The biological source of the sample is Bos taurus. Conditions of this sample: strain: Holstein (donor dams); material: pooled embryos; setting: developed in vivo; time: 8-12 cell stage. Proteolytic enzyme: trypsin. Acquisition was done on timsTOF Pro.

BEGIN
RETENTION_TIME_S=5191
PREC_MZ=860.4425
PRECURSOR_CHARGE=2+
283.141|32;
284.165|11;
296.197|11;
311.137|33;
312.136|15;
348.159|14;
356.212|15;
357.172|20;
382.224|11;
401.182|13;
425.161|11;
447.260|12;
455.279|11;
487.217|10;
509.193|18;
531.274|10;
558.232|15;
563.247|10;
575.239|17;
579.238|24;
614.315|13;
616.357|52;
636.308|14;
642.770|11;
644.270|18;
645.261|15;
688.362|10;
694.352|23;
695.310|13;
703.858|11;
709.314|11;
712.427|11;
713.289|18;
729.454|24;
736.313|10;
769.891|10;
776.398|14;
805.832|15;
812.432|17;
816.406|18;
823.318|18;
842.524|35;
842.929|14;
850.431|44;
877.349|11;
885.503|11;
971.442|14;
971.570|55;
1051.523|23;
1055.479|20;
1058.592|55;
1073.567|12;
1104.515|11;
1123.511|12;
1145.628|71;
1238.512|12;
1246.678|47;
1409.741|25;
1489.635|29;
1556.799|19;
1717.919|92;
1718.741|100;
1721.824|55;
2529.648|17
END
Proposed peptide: YFYTSSEILGLIGEK (prob. 99%)
Precursor error: -3.6 ppm; Intensity explained: 37%; Measured neutral mass: 1718.870 Da; Residues whose order the peaks leave open: G10-K15
Assigned peaks: a2 = 283.141 | b2 = 311.137 | int EIL = 356.212 | b4 = 575.239 | y6 = 616.357 | b5-18 = 644.270 | y7-17 = 712.427 | y7 = 729.454 | y14-18(2+) = 769.891 | y8 = 842.524 | y9 = 971.570 | y10 = 1058.592 | b9 = 1104.515 | y11 = 1145.628 | y12 = 1246.678 | y13 = 1409.741 | y14 = 1556.799